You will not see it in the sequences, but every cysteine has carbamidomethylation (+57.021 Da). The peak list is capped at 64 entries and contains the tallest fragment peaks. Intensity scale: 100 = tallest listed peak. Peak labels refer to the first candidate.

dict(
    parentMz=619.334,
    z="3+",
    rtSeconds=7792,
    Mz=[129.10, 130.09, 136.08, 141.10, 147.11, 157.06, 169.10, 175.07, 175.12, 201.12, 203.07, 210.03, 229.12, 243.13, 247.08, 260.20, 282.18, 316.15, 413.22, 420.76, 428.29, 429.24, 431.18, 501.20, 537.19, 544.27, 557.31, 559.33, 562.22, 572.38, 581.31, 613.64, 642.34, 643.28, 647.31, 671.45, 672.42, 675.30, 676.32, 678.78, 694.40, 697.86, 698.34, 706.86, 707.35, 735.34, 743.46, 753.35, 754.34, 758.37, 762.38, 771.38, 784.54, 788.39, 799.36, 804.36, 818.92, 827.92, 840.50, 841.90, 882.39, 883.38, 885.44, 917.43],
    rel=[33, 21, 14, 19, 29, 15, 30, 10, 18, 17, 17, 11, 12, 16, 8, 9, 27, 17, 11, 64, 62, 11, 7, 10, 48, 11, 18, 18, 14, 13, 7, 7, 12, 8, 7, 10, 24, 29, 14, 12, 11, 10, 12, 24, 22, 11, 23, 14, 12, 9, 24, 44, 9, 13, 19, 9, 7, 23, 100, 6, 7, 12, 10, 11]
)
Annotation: {"y1": 147.11, "y2": 260.20, "y4": 428.29, "y5": 559.33, "y6": 672.42, "y7": 743.46, "y8": 840.50, "y8^2": 420.76, "b2": 247.08, "b5": 562.22, "b6": 675.30, "b7": 788.39, "b8": 917.43, "y1-H2O": 129.10, "y1-NH3": 130.09, "a6": 647.31, "internal PAI": 282.18, "internal DLS": 316.15, "internal PAIM": 413.22, "internal LSDL": 429.24, "internal DLSD": 431.18, "internal PAIMPA": 581.31}
Putative peptide: MDLSDLIEVPAIMPALK
Confidence: 99%
Theoretical neutral mass: 1854.9835 Da | Bond coverage: 12 of 16 | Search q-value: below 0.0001 | Neutral mass: 1854.980 Da | Stretches of unproven order: M1-D2, L3-D5, P14-A15

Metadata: Digest: trypsin. MS instrument: Q Exactive.